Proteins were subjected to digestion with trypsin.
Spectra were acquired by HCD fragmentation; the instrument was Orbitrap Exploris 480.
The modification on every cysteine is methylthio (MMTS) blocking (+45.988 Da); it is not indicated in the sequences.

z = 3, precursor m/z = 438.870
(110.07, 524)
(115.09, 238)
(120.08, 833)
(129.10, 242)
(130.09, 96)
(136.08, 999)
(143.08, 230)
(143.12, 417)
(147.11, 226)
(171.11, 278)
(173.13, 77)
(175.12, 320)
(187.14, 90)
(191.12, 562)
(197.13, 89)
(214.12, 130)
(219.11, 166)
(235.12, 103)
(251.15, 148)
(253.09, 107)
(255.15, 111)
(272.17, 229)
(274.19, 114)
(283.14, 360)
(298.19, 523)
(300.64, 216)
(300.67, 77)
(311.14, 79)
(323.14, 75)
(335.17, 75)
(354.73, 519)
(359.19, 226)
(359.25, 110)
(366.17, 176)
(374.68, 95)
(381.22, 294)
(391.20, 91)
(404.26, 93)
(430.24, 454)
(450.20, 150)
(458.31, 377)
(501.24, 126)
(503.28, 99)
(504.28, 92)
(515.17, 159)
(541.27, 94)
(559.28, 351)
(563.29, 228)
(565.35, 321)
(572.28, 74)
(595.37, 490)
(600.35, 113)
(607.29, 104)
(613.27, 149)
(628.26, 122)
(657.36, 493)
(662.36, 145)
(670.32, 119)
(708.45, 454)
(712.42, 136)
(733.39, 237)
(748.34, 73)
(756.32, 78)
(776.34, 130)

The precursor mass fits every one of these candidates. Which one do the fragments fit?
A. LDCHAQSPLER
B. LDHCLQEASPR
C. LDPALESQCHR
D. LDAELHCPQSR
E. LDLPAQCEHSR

B, sequence LDHCLQEASPR. The b and y ion matches total 2 for A, 8 for B, 1 for C, 1 for D and 1 for E.

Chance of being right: 99%
Explained peaks: 110.07 (imm H), 175.12 (y1), 255.15 (y2-NH3), 272.17 (y2), 335.17 (y6-H2O++), 366.17 (b3), 430.24 (y4), 515.17 (b4), 541.27 (y5-H2O), 559.28 (y5), 628.26 (b5), 670.32 (y6-NH3), 756.32 (b6)